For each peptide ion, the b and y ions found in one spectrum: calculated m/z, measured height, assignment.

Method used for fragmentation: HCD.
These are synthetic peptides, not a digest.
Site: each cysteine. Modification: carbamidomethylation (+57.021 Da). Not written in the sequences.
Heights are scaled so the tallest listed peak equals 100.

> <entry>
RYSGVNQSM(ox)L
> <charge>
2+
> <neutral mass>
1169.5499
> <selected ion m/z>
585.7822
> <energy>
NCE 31
Mass	I	annotation
279.137	50	y2
339.172	19	b6²⁺
366.169	28	y3
403.201	15	b7²⁺
464.225	35	b4
563.294	100	b5
677.337	89	b6
805.395	88	b7
892.427	80	b8
1039.463	32	b9

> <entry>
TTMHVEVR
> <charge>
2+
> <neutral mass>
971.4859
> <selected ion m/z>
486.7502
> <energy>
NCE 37
Mass	I	annotation
175.119	27	y1
203.103	24	b2
274.187	76	y2
320.182	100	y5²⁺
334.143	1	b3
350.160	1	b6²⁺
385.703	15	y6²⁺
403.230	39	y3
436.226	6	y7²⁺
471.202	8	b4
502.298	93	y4
570.270	3	b5
639.357	91	y5
699.313	2	b6
770.398	55	y6
871.445	6	y7

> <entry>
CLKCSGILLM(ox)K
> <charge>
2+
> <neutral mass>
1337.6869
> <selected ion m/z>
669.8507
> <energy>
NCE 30
Mass	I	annotation
147.113	100	y1
274.122	24	b2
294.148	71	y2
407.232	28	y3
533.293	49	y9²⁺
819.385	25	b7
932.469	41	b8
937.485	57	y8
1045.553	23	b9
1065.579	25	y9

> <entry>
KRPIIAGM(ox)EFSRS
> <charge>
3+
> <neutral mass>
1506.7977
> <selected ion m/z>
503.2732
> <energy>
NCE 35
Mass	I	annotation
106.050	34	y1
248.174	13	b4²⁺
248.629	2	y4²⁺
262.151	14	y2
285.203	18	b2
304.716	18	b5²⁺
340.234	10	b6²⁺
349.183	59	y3
368.745	13	b7²⁺
386.668	14	y6²⁺
415.179	5	y7²⁺
442.263	6	b8²⁺
450.698	3	y8²⁺
495.340	56	b4
496.251	85	y4
506.784	6	b9²⁺
580.318	5	b10²⁺
608.424	37	b5
625.294	100	y5
679.461	26	b6
736.483	39	b7
772.329	11	y6
829.351	28	y7
883.518	3	b8
900.388	17	y8

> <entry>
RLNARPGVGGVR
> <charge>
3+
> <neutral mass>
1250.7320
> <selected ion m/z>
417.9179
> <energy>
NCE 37
Mass	I	annotation
175.119	54	y1
228.140	3	b4²⁺
270.192	9	b2
274.187	2	y2
306.190	23	b5²⁺
321.190	13	y7²⁺
331.209	5	y3
354.717	1	b6²⁺
383.228	8	b7²⁺
384.235	24	b3
388.230	52	y4
399.241	3	y8²⁺
432.762	3	b8²⁺
434.759	6	y9²⁺
455.272	38	b4
461.272	9	b9²⁺
487.299	19	y5
489.783	49	b10²⁺
491.781	28	y10²⁺
539.317	9	b11²⁺
544.320	46	y6
548.323	53	y11²⁺
611.374	1	b5
641.373	100	y7
765.448	1	b7
921.538	1	b9
978.559	1	b10

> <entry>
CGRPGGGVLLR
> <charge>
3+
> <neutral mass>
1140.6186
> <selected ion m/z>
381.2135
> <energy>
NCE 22
Mass	I	annotation
175.119	11	y1
187.584	3	b3²⁺
201.147	13	y3²⁺
218.059	1	b2
250.681	5	y4²⁺
264.621	4	b5²⁺
288.203	36	y2
293.132	2	b6²⁺
321.642	10	b7²⁺
371.177	9	b8²⁺
374.160	7	b3
384.740	10	y8²⁺
401.287	100	y3
427.719	2	b9²⁺
462.791	9	y9²⁺
491.301	97	y10²⁺
500.355	9	y4
528.235	3	b5
557.377	5	y5
585.256	6	b6
614.398	4	y6
642.278	34	b7
671.420	5	y7
741.346	13	b8
768.473	3	y8
854.430	1	b9